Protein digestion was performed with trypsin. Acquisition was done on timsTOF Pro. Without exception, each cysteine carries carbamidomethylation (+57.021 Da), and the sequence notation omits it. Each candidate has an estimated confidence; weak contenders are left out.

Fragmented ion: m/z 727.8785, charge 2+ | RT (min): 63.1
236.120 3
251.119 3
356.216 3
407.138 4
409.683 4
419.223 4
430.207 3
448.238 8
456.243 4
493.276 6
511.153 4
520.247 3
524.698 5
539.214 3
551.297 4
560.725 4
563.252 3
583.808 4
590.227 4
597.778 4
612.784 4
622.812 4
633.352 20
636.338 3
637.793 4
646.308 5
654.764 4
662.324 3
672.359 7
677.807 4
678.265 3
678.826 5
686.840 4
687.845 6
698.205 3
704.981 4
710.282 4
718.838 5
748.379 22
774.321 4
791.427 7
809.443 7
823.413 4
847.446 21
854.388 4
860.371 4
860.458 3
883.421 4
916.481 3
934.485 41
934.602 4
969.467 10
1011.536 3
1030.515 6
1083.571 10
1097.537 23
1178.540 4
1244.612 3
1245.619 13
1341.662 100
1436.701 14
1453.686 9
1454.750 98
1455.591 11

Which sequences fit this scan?
IPFYSVDTISAGGK, 99%

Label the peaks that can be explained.
y5: 419.223
y7: 633.352
y8: 748.379
y9: 847.446
y10: 934.485
y11: 1097.537
y12: 1244.612
y12²⁺: 622.812
y13: 1341.662
y10-H2O: 916.481
y13-H2O²⁺: 662.324
precursor: 1454.750

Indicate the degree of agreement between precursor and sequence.
Taking 727.8799 as the calculated m/z, the error equals -2.0 ppm.

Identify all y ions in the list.
y5, y7, y8, y9, y10, y11, y12 and y13.